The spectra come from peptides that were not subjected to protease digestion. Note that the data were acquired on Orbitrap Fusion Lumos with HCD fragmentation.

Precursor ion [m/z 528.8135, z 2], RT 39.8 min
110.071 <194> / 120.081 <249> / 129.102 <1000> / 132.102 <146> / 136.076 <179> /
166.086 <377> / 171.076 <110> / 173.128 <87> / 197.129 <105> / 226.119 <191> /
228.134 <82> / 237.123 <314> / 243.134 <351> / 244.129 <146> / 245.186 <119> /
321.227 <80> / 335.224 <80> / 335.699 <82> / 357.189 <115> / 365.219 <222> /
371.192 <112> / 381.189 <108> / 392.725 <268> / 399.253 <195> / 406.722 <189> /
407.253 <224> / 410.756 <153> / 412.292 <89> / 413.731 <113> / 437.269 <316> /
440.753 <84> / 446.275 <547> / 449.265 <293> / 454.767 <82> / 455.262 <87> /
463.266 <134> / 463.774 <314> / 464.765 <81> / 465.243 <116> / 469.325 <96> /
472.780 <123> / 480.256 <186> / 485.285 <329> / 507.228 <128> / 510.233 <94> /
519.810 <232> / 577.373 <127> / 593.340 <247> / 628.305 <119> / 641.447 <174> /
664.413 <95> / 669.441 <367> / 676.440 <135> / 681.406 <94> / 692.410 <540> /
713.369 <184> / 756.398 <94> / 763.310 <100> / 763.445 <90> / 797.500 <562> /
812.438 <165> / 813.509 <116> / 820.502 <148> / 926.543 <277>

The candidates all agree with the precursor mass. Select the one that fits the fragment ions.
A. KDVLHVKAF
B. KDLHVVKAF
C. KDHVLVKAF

KDHVLVKAF, choice C. The b and y ions that match come to 12 for A, 12 for B and 15 for C.

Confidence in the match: 0.99
What each peak is: 110.07 imm(H), 120.08 imm(F), 166.09 y1, 226.12 b2-H2O, 237.12 y2, 244.13 b2, 365.22 y3, 381.19 b3, 407.25 y7++, 410.76 b7++, 412.29 int(LVKA), 437.27 b8-H2O++, 446.28 b8++, 464.77 y8++, 465.24 int(DHVL), 480.26 b4, 519.81 p-H2O++, 577.37 y5, 593.34 b5, 664.41 a6, 676.44 y6, 692.41 b6, 820.50 b7